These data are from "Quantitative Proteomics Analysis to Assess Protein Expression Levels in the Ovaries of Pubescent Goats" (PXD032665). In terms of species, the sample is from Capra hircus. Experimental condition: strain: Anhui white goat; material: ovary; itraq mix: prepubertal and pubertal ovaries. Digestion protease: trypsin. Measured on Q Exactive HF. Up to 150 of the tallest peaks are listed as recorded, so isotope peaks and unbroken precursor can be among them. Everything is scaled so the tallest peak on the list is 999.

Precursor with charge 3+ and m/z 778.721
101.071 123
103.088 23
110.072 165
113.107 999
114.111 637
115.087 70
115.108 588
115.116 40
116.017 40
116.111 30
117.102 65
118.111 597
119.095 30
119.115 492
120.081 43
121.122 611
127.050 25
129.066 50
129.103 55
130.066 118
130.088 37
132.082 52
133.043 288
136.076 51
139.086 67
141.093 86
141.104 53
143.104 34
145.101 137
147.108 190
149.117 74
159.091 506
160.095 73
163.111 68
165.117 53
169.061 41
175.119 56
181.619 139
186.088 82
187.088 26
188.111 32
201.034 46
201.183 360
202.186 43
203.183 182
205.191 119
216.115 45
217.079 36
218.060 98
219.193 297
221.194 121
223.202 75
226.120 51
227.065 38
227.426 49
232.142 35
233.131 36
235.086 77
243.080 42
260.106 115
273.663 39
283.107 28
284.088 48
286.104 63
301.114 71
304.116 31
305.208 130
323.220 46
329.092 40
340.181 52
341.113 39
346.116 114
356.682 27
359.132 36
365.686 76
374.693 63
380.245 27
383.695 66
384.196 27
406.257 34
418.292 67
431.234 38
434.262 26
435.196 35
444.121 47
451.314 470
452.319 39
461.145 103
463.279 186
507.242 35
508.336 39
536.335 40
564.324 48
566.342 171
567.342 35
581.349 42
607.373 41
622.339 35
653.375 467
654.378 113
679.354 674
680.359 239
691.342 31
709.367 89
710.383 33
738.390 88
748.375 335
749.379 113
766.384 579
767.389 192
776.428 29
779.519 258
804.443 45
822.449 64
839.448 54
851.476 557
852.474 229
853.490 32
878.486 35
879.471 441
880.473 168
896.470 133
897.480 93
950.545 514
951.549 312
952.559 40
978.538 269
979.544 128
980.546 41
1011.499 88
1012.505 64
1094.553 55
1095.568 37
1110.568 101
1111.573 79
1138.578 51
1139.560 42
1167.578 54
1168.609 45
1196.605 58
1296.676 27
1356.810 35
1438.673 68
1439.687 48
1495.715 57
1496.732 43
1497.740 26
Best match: [iTRAQ8plex]-TTD[Carbamidomethyl]SIVC[Carbamidomethyl]GQDGWSDK[iTRAQ8plex] (outside chance)
Ion assignments: 451.31 = y1; 566.34 = y2; 653.38 = y3; 839.45 = y4; 896.47 = y5; 1011.50 = y6; 1139.56 = y7; 406.26 = b1; 679.35 = b3; 766.38 = b4; 879.47 = b5; 978.54 = b6; 1138.58 = b7; 1438.67 = b10; 1495.72 = b11; 748.38 = b4-H2O; 738.39 = a4; 851.48 = a5; 950.55 = a6; 1110.57 = a7; 1167.58 = precursor++; 301.11 = int GQD; 346.12 = int C[Carbamidomethyl]GQ; 359.13 = int DGW; 461.15 = int C[Carbamidomethyl]GQD; 101.07 = imm(Q); 133.04 = imm(C(cam)); 159.09 = imm(W); 113.11 = tag reporter; 114.11 = tag reporter; 115.11 = tag reporter; 115.12 = tag reporter; 116.11 = tag reporter; 117.10 = tag reporter; 118.11 = tag reporter; 119.12 = tag reporter; 121.12 = tag reporter; 160.10 = imm(W) iso1; 452.32 = y1 iso1; 567.34 = y2 iso1; 654.38 = y3 iso1; 680.36 = b3 iso1; 749.38 = b4-H2O iso1; 767.39 = b4 iso1; 852.47 = a5 iso1; 880.47 = b5 iso1; 897.48 = y5 iso1; 951.55 = a6 iso1; 952.56 = a6 iso2; 979.54 = b6 iso1; 980.55 = b6 iso2; 1012.51 = y6 iso1; 1111.57 = a7 iso1; 1439.69 = b10 iso1